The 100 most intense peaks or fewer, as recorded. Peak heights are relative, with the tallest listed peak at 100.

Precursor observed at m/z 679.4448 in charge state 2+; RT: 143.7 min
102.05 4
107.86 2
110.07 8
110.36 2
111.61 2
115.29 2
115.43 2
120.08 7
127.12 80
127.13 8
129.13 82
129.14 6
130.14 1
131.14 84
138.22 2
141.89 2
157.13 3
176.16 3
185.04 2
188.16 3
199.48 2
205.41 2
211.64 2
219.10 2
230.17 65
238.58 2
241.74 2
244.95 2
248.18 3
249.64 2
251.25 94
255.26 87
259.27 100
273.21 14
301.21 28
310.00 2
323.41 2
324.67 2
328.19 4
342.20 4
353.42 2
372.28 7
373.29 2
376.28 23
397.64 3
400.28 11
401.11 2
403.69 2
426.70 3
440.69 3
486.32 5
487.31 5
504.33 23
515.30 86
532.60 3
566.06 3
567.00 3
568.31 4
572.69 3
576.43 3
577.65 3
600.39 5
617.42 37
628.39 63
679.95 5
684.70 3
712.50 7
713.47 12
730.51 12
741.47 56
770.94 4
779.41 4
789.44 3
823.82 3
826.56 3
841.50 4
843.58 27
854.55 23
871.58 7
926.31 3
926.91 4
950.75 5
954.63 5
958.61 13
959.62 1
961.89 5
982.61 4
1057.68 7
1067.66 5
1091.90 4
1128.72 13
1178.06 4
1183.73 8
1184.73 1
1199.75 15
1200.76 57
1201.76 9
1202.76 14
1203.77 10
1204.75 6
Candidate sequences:
1. [+229.1629]-AVDLILQK[+229.1629] | confident
Formula: C57[13C]8H114N12[15N]2O16; Share of listed intensity explained: 58%; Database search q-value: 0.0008; Species: Mytilus galloprovincialis; Observed mass: 1356.875 Da; Residues the ladder does not order: none
Annotation: [(127.12, "reporter ion"), (127.13, "reporter ion"), (129.13, "reporter ion"), (129.14, "reporter ion"), (130.14, "reporter ion"), (131.14, "reporter ion"), (230.17, "intact tag"), (273.21, "a1+"), (301.21, "b1+"), (328.19, "int VDL"), (342.20, "int DLI"), (372.28, "a2+"), (373.29, "a2+ isotope"), (376.28, "y1+"), (400.28, "b2+"), (486.32, "y2-H2O+"), (487.31, "a3+"), (504.33, "y2+"), (515.30, "b3+"), (600.39, "y3-NH3+"), (617.42, "y3+"), (628.39, "b4+"), (713.47, "y4-NH3+"), (730.51, "y4+"), (741.47, "b5+"), (826.56, "y5-NH3+"), (843.58, "y5+"), (854.55, "b6+"), (958.61, "y6+"), (959.62, "y6+ isotope"), (982.61, "b7+"), (1057.68, "y7+")]

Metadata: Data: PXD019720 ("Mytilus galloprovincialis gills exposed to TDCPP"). Taxon: Mytilus galloprovincialis. Mediterranean mussels were exposed for 7 and 28 days to seawater (control), an acetone solvent control, or 10 µg/L of the flame retardant TDCPP, and their gill proteomes were compared. Gill protein pools from the six treatments were labelled with TMT 6-plex, with one pool per treatment in each of three multiplexed experiments. Each experiment was split into eight high-pH reversed-phase fractions. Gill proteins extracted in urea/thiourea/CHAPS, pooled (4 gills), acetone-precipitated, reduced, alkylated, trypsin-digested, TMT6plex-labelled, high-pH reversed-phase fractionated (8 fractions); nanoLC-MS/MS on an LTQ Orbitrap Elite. The sample: run type: fraction series; material: gills; mixed conditions: control, solvent control (acetone) and TDCPP 10 µg/L at 7 and 28 days; extract: high pH reversed-phase peptide fraction; fraction: fraction 6. Enzymatic digestion was performed using trypsin. For these measurements the instrument was LTQ Orbitrap Elite.